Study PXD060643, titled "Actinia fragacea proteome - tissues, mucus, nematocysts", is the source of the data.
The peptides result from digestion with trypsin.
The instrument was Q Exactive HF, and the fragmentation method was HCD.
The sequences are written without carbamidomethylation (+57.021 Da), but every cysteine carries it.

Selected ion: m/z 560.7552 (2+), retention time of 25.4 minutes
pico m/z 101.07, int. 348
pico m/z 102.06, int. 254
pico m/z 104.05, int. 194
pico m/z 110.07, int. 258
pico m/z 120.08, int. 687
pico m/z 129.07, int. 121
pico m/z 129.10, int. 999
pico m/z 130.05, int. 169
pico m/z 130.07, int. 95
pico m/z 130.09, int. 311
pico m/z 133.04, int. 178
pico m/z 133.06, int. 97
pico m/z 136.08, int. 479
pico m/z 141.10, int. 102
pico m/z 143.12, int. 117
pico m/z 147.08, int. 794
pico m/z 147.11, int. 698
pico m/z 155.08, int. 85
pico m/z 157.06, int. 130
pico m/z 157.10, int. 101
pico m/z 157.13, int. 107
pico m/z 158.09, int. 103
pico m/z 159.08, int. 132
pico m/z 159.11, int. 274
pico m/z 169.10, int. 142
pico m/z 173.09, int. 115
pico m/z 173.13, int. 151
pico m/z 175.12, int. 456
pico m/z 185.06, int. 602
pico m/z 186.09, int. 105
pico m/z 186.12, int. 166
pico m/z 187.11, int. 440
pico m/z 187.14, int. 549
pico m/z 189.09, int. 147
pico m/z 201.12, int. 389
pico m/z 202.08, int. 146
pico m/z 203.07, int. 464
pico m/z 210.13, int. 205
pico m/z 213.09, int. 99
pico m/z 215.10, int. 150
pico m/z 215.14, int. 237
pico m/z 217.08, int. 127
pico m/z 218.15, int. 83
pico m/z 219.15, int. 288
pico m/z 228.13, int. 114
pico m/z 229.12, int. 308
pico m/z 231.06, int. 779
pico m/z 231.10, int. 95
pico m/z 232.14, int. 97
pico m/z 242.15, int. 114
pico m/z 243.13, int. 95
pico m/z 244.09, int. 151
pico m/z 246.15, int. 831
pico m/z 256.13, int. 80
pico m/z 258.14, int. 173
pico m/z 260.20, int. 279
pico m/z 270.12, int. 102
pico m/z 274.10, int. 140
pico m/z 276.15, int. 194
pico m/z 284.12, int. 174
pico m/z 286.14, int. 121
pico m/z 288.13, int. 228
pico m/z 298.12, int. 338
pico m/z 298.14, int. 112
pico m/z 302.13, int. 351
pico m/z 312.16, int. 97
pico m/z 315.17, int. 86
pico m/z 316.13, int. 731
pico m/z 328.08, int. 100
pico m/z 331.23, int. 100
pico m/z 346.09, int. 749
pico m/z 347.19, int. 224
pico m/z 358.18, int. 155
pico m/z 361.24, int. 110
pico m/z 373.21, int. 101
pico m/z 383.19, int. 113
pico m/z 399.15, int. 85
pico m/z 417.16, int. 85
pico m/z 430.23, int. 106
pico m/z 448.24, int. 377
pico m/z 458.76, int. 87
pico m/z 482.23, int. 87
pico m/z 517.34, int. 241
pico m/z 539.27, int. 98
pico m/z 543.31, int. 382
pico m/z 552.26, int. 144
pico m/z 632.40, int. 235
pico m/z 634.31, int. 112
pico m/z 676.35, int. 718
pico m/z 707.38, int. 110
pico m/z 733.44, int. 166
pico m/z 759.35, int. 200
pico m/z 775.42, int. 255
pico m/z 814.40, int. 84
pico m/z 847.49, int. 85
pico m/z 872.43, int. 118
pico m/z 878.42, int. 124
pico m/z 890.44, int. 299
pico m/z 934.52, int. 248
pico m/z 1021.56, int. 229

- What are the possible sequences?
  DDDVDITAEK (firm)

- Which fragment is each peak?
  129.10 [y1-H2O], 231.06 [b2], 346.09 [b3], 676.35 [y6], 147.11 [y1], 203.07 [a2], 543.31 [y5-H2O], 448.24 [y4], 302.13 [internal TAE], 130.09 [y1-NH3], 890.44 [y8], 775.42 [y7], 102.06 [E immonium], 347.19 [y3], 276.15 [y2], 284.12 [internal TAE-H2O], 258.14 [y2-H2O], 872.43 [y8-H2O], 430.23 [y4-H2O], 328.08 [b3-H2O]

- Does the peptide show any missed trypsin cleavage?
  Count: 0.

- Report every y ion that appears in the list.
  y1, y2, y3, y4, y6, y7 and y8.

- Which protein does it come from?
  Large ribosomal subunit protein P1 (LOC116286508, A0A6P8H8Z8, Actinia tenebrosa), residues 18 to 27.